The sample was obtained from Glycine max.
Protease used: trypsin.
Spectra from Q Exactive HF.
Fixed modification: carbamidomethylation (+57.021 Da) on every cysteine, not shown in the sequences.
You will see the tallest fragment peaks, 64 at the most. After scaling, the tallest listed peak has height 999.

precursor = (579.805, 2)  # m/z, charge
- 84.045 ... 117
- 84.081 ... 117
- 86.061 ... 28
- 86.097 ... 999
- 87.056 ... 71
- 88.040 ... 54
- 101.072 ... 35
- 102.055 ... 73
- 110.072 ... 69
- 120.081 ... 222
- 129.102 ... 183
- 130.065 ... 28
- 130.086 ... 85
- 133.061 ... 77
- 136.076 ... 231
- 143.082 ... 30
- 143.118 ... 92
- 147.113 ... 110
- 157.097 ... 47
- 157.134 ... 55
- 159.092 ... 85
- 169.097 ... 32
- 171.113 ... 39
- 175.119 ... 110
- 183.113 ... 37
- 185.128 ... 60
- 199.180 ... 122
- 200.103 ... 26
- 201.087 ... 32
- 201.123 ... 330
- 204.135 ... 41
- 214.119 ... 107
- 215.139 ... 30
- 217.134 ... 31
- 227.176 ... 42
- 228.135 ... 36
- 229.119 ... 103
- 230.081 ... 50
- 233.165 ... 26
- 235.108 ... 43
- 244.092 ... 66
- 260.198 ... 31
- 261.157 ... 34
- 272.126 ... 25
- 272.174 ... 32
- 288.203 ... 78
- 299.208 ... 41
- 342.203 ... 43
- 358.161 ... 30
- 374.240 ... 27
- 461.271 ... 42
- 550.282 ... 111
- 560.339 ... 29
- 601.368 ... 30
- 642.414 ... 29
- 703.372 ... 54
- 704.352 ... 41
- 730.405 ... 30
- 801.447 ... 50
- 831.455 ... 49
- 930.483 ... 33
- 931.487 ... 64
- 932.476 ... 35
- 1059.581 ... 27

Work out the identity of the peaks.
{"147.113": "y1", "260.198": "y2", "601.368": "y6", "730.405": "y7", "801.447": "y8", "930.483": "y9", "229.119": "b2", "358.161": "b3", "129.102": "y1-H2O", "130.086": "y1-NH3", "88.040": "a1", "201.123": "a2", "272.126": "int(AEA)", "84.045": "imm E-H2O", "84.081": "imm K-NH3", "86.097": "imm L/I", "101.072": "imm Q", "102.055": "imm E"}

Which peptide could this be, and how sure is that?
DLEAEAAQALK (confident, 99%)

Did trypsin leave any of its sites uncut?
Missed sites: 0.